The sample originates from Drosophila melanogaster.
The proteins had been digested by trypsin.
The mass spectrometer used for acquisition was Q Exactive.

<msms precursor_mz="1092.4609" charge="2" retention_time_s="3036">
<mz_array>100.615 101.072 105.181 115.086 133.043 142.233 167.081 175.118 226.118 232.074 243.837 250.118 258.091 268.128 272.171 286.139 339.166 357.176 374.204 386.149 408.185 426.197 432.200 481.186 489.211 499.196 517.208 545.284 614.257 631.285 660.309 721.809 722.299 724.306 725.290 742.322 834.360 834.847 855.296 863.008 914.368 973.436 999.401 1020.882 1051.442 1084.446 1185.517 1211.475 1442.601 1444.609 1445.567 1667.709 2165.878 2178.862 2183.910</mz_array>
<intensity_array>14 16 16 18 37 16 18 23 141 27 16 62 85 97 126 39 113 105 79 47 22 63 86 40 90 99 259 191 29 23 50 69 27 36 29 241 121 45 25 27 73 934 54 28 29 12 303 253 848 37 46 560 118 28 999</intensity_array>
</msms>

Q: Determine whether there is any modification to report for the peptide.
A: Yes, it is modified: carbamidomethylation on C5, carbamidomethylation on C9 and carbamidomethylation on C17.

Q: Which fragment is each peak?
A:
m/z 175.118: y1
m/z 272.171: y2
m/z 432.200: y3
m/z 545.284: y4
m/z 660.309: y5
m/z 973.436: y8
m/z 1185.517: y10
m/z 1442.601: y12
m/z 721.809: y12++
m/z 1667.709: y14
m/z 834.360: y14++
m/z 914.368: y15++
m/z 286.139: b3
m/z 357.176: b4
m/z 517.208: b5
m/z 614.257: b6
m/z 742.322: b7
m/z 999.401: b9
m/z 1211.475: b11
m/z 167.081: b2-H2O
m/z 268.128: b3-H2O
m/z 339.166: b4-H2O
m/z 499.196: b5-H2O
m/z 724.306: b7-H2O
m/z 725.290: b7-NH3
m/z 489.211: a5
m/z 2183.910: precursor
m/z 226.118: int(PQ)
m/z 232.074: int(AC(cam))
m/z 258.091: int(C(cam)P)
m/z 386.149: int(C(cam)PQ)
m/z 101.072: imm Q
m/z 133.043: imm C(cam)

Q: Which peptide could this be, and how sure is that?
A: PSTAC(cam)PQPC(cam)PDPSEDLC(cam)PR
Posterior probability: 0.99

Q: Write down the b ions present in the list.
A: b3, b4, b5, b6, b7, b9 and b11.